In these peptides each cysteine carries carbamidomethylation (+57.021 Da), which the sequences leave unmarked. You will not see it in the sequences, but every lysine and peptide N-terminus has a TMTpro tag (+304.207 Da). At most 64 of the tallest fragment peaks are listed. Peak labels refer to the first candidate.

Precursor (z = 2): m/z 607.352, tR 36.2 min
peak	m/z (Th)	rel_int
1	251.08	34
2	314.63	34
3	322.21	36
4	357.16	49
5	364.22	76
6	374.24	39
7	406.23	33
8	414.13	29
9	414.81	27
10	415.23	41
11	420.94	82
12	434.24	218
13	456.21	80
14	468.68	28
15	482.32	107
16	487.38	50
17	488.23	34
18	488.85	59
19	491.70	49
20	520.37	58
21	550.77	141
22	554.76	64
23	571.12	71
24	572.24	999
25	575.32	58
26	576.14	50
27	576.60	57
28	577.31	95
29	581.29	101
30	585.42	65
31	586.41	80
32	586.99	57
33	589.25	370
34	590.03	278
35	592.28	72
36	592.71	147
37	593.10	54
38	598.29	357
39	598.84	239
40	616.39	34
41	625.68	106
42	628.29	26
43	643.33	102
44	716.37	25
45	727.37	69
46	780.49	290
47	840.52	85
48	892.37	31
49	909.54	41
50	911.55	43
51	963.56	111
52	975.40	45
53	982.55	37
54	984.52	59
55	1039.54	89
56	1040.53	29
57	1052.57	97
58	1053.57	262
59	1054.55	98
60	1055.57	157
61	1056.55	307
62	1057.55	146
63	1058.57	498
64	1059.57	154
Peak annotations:
  374.24 y4
  487.38 y5
  586.41 y6
  643.33 y7
  322.21 y7(2+)
  780.49 y8
  434.24 b1
  628.29 b3
  727.37 b4
  840.52 b5
  420.94 b5(2+)
  911.55 b6
  982.55 b7
  1039.54 b8
  357.16 y4-17
  406.23 a1
  598.29 prec-18(2+)
  1040.53 b8 13C
Peptide: EHGVIAAGR - 0.99
Modifications: only the fixed ones; Molecular formula: C46[13C]7H89N15[15N]2O15; Calculated monoisotopic mass: 1212.6900 Da; Share of listed intensity explained: 23%; Backbone bonds with an ion: 8 of 8; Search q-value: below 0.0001; Protein match: Dimethylglycine oxidase (KY5_1140, A0A291Q3R3); Location: 669-677; Neutral mass: 1212.689 Da

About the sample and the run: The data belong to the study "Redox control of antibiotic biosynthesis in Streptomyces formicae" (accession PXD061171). The biological material was derived from Streptomyces formicae. Conditions of this sample: material: whole-cell biomass; medium: SFM agar; time: 5 days growth. The enzyme used for digestion was trypsin. For these measurements the instrument was Orbitrap Eclipse and fragmentation was done by CID. Fragment masses are of low resolution, good to about 0.5 m/z.